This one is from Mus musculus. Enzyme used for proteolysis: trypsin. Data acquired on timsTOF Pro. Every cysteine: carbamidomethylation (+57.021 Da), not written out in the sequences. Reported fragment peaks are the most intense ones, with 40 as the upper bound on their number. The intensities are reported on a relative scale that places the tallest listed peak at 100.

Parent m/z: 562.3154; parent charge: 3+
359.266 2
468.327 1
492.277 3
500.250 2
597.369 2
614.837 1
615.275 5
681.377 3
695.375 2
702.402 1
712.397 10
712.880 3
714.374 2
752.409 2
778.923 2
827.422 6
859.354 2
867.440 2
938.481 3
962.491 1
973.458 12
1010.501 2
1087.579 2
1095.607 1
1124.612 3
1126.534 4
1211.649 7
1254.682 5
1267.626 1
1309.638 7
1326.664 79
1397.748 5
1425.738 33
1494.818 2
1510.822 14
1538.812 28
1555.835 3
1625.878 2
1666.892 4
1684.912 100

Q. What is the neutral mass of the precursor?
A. 1683.924 Da, which is the difference m/z − 1.00728 multiplied by 3.

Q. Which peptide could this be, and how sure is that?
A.
#1 RVVIEDDRIDDVLK	0.99

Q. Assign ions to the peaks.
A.
359.266 → y3
468.327 → b4
597.369 → b5
695.375 → b6-17
702.402 → y6
712.397 → b6
827.422 → b7
1211.649 → b10
1309.638 → b11-17
1326.664 → b11
1425.738 → b12
1510.822 → y13-18
1538.812 → b13
1684.912 → precursor